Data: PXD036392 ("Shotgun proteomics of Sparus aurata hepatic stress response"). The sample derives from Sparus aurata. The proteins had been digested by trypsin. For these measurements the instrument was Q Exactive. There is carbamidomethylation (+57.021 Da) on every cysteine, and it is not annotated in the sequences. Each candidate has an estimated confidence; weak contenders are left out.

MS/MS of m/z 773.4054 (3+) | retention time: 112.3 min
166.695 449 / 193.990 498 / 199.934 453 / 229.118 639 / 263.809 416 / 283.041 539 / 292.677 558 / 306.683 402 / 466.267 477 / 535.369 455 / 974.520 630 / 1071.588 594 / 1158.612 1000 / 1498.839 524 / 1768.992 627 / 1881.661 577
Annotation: 229.118 (b2), 974.520 (y8), 1071.588 (y9), 1158.612 (y10), 1498.839 (y14)
Hits:
* LDSASAFQGAVISPHYDSLLVK (60%)